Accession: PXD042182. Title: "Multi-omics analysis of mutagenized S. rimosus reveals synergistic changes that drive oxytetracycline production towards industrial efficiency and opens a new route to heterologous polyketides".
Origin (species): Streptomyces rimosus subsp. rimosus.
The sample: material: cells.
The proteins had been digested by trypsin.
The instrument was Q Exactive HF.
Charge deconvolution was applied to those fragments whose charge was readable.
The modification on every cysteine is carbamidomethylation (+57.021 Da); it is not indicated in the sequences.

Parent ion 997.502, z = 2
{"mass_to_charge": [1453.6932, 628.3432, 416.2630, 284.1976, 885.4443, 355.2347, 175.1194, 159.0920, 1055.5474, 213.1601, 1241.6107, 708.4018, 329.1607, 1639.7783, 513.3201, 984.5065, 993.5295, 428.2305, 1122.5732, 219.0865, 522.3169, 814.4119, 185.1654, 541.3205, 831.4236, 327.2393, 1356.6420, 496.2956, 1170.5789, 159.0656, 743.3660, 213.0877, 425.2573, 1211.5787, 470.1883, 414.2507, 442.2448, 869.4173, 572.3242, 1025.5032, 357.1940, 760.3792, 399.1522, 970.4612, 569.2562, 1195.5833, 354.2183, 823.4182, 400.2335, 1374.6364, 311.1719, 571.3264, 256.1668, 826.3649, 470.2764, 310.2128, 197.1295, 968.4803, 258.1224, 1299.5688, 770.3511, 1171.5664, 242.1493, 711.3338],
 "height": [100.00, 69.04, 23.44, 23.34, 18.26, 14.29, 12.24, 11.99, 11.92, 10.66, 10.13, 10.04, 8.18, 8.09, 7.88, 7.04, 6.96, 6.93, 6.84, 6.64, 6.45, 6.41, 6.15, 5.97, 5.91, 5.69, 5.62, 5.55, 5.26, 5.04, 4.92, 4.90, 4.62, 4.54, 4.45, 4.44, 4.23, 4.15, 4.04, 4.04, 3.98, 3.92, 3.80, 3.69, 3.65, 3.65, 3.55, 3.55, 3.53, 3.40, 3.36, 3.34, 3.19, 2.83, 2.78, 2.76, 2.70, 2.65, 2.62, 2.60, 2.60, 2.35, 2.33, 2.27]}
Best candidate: VLAAWPDADAVAADPDGALR - 99%
PTMs: none
Source protein: Malto-oligosyltrehalose trehalohydrolase (treZ, A0ABY3YVX9)
Taxon: Streptomyces rimosus
Measured neutral mass: 1992.989 Da
Stretches of unproven order: V1-L2, P15-D16, G17-L19
Peak annotations: 1453.6932 y15, 628.3432 y6, 416.2630 y4, 284.1976 b3, 885.4443 y9, 355.2347 b4, 175.1194 y1, 159.0920 Imm-W, 1055.5474 y11, 213.1601 b2, 1241.6107 y13, 329.1607 int. AAW, 1639.7783 y16, 984.5065 y10, 814.4119 y8, 185.1654 a2, 327.2393 a4, 1356.6420 y14, 1170.5789 y12, 743.3660 y7, 213.0877 int. PD, 470.1883 int. PDADA, 442.2448 int. LAAW, 399.1522 int. PDAD, 569.2562 int. PDADAV, 256.1668 int. LAA, 258.1224 int. AW, 242.1493 int. AVA